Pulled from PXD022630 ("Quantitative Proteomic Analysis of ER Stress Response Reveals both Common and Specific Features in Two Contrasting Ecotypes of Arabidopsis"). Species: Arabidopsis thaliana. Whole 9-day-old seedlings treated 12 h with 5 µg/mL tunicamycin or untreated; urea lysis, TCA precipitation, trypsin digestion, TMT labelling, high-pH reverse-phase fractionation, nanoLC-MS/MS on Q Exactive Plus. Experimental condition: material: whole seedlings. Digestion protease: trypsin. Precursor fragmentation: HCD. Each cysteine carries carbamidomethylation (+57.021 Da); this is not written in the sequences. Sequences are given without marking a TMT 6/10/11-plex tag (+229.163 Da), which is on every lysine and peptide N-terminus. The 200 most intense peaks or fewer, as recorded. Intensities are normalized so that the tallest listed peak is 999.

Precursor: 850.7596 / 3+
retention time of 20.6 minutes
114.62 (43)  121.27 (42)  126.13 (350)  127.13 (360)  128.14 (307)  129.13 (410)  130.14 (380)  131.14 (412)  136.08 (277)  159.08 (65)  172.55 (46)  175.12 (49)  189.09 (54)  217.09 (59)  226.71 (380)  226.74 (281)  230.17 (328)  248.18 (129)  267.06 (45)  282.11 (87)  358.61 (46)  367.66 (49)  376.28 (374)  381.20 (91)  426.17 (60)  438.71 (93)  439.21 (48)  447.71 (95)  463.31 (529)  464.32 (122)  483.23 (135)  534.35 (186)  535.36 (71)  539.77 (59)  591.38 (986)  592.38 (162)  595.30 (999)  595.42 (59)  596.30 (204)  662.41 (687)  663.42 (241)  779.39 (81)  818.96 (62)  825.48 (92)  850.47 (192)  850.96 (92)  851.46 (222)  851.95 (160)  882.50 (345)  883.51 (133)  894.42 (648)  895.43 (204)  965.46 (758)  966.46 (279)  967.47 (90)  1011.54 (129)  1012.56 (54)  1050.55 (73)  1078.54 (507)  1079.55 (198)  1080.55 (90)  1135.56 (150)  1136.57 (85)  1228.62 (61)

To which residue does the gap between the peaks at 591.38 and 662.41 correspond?
Difference 71.03, in line with alanine (A) (residue mass 71.04).

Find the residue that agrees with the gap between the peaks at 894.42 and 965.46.
A gap of 71.04 fits alanine (A), residue mass 71.04.

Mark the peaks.
y1 = 376.28 | y2 = 463.31 | y3 = 534.35 | y4 = 591.38 | y5 = 662.41 | y6 = 825.48 | y7 = 882.50 | y8 = 1011.54 | b3 = 595.30 | b5 = 779.39 | b6 = 894.42 | b7 = 965.46 | b8 = 1078.54 | b9 = 1135.56 | a8 = 1050.55 | int. GT = 159.08 | int. TS = 189.09 | int. SE = 217.09 | imm Y = 136.08 | cleaved tag = 230.17 | reporter = 126.13 | reporter = 127.13 | reporter = 128.14 | reporter = 129.13 | reporter = 130.14 | reporter = 131.14 | y2 13C = 464.32 | y3 13C = 535.36 | y4 13C = 592.38 | b3 13C = 596.30 | y5 13C = 663.42 | y7 13C = 883.51 | b6 13C = 895.43 | b7 13C = 966.46 | b7 13C2 = 967.47 | y8 13C = 1012.56 | b8 13C = 1079.55 | b8 13C2 = 1080.55 | b9 13C = 1136.57

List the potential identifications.
SYDPSDAIGTSSEEGYAGASK
Posterior probability: 0.99
Close rivals: none

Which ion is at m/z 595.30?
What appears at m/z 595.30 is b3, namely the first 3 residues (SYD), charge 1+.